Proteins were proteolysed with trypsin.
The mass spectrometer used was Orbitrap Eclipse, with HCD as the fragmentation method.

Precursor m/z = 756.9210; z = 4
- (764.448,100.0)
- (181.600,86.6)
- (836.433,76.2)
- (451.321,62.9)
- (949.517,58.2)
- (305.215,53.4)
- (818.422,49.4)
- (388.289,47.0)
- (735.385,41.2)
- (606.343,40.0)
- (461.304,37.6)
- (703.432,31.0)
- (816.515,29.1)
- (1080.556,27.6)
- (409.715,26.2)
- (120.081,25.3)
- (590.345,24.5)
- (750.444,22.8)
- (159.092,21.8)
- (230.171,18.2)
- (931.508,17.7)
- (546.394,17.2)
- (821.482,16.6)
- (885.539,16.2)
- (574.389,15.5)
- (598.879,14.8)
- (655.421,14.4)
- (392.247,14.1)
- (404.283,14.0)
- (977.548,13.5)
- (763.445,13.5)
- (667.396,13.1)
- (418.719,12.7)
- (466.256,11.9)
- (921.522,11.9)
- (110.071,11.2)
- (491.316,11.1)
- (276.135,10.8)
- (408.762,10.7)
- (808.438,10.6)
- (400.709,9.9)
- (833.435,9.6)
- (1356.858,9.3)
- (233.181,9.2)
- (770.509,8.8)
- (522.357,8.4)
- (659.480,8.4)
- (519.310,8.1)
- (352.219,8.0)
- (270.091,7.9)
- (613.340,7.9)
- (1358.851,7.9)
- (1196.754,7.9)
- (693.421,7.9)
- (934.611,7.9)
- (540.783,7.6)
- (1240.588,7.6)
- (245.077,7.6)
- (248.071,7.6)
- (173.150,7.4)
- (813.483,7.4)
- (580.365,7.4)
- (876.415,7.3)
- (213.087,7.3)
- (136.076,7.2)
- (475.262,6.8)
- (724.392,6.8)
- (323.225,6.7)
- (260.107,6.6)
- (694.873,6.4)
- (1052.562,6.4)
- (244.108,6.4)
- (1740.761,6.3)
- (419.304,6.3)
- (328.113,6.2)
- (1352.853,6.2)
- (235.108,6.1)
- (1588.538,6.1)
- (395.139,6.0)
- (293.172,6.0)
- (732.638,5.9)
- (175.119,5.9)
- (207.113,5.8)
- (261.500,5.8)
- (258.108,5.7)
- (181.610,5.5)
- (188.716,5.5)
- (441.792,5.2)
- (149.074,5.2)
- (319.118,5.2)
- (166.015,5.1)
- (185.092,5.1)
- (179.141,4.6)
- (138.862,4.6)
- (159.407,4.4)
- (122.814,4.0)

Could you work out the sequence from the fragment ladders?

The precursor at m/z 756.9210, charge 4+, has a neutral mass of 3023.655 Da.

y ladder (C-terminus first), start = water + proton (19.018):
y1 451.321: +432.303 = K(+304.21)
y2 580.365: +129.044 = E
y3 667.396: +87.031 = S
y4 764.448: +97.052 = P
y5 1196.754: +432.306 = K(+304.21)
Subtracting the last y ion from MH+: 1827.91 = unidentified residues

Series: b; read from: N-terminus; start: a proton (1.007):
b1 392.247: +391.240 = S with the terminal +304.21
b2 491.316: +99.069 = V
b3 606.343: +115.027 = D
b4 735.385: +129.042 = E
b5 836.433: +101.048 = T
b6 949.517: +113.084 = L/I
b7 1080.556: +131.039 = M
b8 1240.588: +160.032 = C(+57.02)

Given the precursor mass, the b ion at 1240.588 and the y ion at 1196.754 break bonds that are 588.33 apart: unidentified residues

Sequence with mass gaps: (tmtpro)-SVDETLMC(cam)<gap 588.33>K(tmtpro)PSEK(tmtpro). Any L could be I.

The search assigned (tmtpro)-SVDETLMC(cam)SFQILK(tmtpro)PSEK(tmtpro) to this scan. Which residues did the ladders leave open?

588.33 = SFQIL (calculated 588.327)
Peptide mass: 3023.649 Da (calculated).

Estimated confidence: very high, 99%
Explained peaks:
120.08,immonium F
305.22,intact tag
392.25,b1
395.14,C(cam)SF internal
451.32,y1
491.32,b2
580.37,y2
598.88,y5 2+
606.34,b3
655.42,y6 2+
659.48,ILK(tmtpro) internal
667.40,y3
735.39,b4
764.45,y4
808.44,a5
818.42,b5-H2O
836.43,b5
921.52,a6
931.51,b6-H2O
949.52,b6
1052.56,a7
1080.56,b7
1196.75,y5
1240.59,b8